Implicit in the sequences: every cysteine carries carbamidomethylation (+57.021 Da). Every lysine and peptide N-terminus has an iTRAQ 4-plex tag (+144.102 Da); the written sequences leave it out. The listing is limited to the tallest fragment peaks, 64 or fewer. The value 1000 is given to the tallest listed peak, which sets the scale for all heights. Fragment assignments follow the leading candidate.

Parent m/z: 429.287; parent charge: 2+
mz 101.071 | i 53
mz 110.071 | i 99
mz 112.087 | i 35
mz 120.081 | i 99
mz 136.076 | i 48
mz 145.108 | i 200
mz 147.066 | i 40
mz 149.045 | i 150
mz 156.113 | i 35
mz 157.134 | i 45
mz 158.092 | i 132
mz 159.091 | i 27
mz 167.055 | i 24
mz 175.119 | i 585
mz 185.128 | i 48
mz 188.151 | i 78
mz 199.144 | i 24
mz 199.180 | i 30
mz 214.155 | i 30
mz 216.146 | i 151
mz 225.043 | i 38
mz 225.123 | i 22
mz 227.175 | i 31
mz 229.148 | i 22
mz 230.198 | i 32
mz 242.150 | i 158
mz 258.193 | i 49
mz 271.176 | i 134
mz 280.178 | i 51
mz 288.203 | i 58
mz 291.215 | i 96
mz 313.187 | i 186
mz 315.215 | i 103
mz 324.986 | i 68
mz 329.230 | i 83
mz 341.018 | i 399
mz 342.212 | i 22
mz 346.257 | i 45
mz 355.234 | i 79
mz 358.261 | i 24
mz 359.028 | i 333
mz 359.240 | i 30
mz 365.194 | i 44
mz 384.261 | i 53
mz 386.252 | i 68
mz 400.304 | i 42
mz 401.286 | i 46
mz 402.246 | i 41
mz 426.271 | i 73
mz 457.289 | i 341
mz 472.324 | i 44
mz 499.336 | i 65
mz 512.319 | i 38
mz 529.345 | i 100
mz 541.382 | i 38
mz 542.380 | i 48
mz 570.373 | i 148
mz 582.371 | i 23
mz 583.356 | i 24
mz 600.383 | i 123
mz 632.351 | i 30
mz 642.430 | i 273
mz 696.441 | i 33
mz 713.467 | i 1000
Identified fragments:
175.119  y1
288.203  y2
401.286  y3
472.324  y4
529.345  y5
600.383  y6
258.193  b1
329.230  b2
386.252  b3
457.289  b4
570.373  b5
158.092  y1-NH3
271.176  y2-NH3
384.261  y3-NH3
512.319  y5-NH3
583.356  y6-NH3
230.198  a1
358.261  a3
542.380  a5
242.150  GAL internal
313.187  AGAL internal
355.234  GALL internal
112.087  imm. R-NH3
145.108  tag ion
Shortlist: {"IAGALLR": "50%", "LAGALLR": "50%"}

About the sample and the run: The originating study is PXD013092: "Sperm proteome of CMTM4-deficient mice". Source organism: Mus musculus. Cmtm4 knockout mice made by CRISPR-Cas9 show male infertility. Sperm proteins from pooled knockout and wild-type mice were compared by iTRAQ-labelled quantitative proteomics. Sample conditions: material: sperm; itraq mix: Cmtm4 knockout and wild type. Digestion enzyme: trypsin. Mass spectrometer: Q Exactive.